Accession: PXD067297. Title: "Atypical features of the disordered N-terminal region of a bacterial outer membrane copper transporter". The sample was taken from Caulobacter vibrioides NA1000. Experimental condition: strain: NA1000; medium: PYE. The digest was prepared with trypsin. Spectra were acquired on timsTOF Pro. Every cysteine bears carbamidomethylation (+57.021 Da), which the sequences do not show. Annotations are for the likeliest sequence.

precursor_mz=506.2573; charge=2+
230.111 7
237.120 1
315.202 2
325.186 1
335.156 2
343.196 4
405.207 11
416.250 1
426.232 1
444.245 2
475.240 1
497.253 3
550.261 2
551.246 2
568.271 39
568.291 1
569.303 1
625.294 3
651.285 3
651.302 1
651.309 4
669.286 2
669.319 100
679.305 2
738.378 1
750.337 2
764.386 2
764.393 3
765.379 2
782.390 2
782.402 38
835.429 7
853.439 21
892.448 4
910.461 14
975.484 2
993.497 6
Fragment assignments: b3+ at 230.111; a4+ at 315.202; b4-H2O+ at 325.186; b4+ at 343.196; y3+ at 405.207; a5+ at 416.250; b5-H2O+ at 426.232; b5+ at 444.245; precursor-H2O++ at 497.253; y4-H2O+ at 550.261; y4-NH3+ at 551.246; y4+ at 568.271; y5-H2O+ at 651.309; y5+ at 669.319; y6-H2O+ at 764.393; y6-NH3+ at 765.379; y6+ at 782.402; y7-H2O+ at 835.429; y7+ at 853.439; y8-H2O+ at 892.448; y8+ at 910.461
Putative peptide: TGALTYTER
Estimated confidence: 0.99
Other candidates: nothing close
Formula: C43H70N12O16
Backbone bonds with an ion: 6 of 8
Protein: Membrane alanine aminopeptidase (CCNA_01202, A0A0H3C5Y0)
Organism: Caulobacter vibrioides
Precursor neutral mass: 1010.500 Da
Order taken from the database: T7-R9